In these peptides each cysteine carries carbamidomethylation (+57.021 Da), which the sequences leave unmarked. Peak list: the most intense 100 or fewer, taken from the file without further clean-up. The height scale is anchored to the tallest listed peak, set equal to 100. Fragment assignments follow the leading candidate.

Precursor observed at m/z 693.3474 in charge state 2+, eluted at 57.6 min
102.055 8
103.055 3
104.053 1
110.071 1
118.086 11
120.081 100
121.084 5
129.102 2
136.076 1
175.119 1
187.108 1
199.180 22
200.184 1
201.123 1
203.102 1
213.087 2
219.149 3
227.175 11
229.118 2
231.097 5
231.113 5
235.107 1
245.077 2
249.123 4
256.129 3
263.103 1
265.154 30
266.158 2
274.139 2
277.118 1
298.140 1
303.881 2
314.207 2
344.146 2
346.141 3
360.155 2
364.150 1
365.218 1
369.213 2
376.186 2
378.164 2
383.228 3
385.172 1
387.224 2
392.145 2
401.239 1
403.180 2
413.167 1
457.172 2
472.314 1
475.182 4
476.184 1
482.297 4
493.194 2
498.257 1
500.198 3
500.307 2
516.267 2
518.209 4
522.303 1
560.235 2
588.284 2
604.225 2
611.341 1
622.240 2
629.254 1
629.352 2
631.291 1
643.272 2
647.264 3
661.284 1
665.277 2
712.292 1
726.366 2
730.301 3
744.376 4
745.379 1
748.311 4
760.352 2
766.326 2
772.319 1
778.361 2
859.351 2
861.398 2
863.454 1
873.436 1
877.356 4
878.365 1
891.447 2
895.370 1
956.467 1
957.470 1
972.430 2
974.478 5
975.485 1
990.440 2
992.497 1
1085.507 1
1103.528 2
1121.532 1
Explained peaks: y1 = 118.086, y2 = 265.154, b2 = 227.175, b3 = 314.207, b4 = 401.239, b5 = 500.307, b6 = 629.352, b7 = 744.376, b8 = 891.447, b9 = 992.497, b10 = 1121.532, y3-18 = 376.186, b4-18 = 383.228, b5-18 = 482.297, b6-18 = 611.341, b7-18 = 726.366, b8-18 = 873.436, b9-18 = 974.478, b10-18 = 1103.528, a2 = 199.180, a5 = 472.314, a8 = 863.454, internal-SV = 187.108, internal-IS = 201.123, internal-TE-28 = 203.102, internal-TE-18 = 213.087, internal-VE = 229.118, internal-TE = 231.097, internal-FT-18 = 231.113, internal-DF-28 = 235.107, internal-ED = 245.077, internal-FT = 249.123, internal-SSV-18 = 256.129, internal-DF = 263.103, internal-SSV = 274.139, internal-EF = 277.118, internal-VED = 344.146, internal-DFT-18 = 346.141, internal-FTE-18 = 360.155, internal-DFT = 364.150, internal-FTE = 378.164, internal-ISSV = 387.224, internal-EDF = 392.145, internal-SSVE = 403.180, internal-EDFT = 493.194, imm. E = 102.055, imm. F = 120.081, imm. F iso1 = 121.084, a2 iso1 = 200.184, y2 iso1 = 266.158, b7 iso1 = 745.379, b9-18 iso1 = 975.485
First choice: LISSVEDFTEFV (prob. 0.99)
Modifications: none; Molecular formula: C64H96N12O22; Monoisotopic mass: 1384.6762 Da; Precursor mass error: +2.9 ppm; Share of listed intensity explained: 76%; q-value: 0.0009; Protein: Tuberin (TSC2, P49815); Precursor neutral mass: 1384.680 Da

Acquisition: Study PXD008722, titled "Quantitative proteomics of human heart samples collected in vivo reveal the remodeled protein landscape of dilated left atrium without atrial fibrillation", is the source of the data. The origin of the sample is Homo sapiens. Recorded for this sample: material: right atrium biopsy; clinical group: mitral valve regurgitation; fraction: 2. Digestion enzyme: trypsin. Setup: Q Exactive, HCD.